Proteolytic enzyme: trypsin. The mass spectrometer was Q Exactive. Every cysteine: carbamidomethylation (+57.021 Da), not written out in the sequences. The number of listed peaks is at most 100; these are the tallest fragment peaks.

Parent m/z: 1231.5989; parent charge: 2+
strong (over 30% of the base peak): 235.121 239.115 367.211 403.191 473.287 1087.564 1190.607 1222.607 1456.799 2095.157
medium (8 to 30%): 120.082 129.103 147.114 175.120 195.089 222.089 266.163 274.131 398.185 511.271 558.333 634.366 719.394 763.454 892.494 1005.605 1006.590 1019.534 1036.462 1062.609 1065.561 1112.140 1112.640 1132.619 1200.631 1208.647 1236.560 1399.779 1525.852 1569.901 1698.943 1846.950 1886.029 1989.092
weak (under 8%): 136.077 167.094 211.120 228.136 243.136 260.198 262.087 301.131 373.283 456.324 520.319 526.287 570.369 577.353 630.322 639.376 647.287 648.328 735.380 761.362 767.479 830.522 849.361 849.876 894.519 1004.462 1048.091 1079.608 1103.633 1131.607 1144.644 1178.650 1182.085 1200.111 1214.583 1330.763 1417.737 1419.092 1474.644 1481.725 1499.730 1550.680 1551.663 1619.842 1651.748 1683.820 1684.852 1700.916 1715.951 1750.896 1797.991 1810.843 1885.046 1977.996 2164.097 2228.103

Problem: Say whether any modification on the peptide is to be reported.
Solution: Yes, it is modified: oxidation on M18.

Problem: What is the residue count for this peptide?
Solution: The peptide has 21 residues.

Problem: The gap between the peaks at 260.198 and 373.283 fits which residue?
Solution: The residue matching the gap of 113.085 is leucine or isoleucine (L/I), residue mass 113.084.

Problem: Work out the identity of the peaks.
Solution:
120.082,imm. F
129.103,y1-H2O
147.114,y1
235.121,b2
260.198,y2
373.283,y3
398.185,internal-PWN
403.191,b3-H2O
456.324,y4-CH4SO
511.271,internal-PWNI
520.319,y4
570.369,y5-CH4SO
630.322,b5-H2O
634.366,y5
648.328,b5
761.362,b6-H2O
830.522,y7-CH4SO
849.876,b15-NH3++
894.519,y7
1036.462,b18-H2O++
1079.608,y9
1144.644,y10-CH4SO
1208.647,y10
1222.607,precursor-H2O++
1236.560,b11-H2O
1417.737,y13-CH4SO
1481.725,y13
1550.680,b14-H2O
1551.663,b14-NH3
1619.842,y15-CH4SO
1683.820,y15
1810.843,b16-H2O
2164.097,y19-CH4SO
2228.103,y19

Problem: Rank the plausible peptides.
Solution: HPWNIMTTSADEGQFLNM(ox)LIK [99%]

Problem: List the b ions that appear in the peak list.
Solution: b2 and b5.

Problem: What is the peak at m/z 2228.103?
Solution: That's y19 at m/z 2228.103, in other words the last 19 residues (WNIMTTSADEGQFLNMLIK), charge 1+.

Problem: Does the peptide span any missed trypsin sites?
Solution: No site was missed.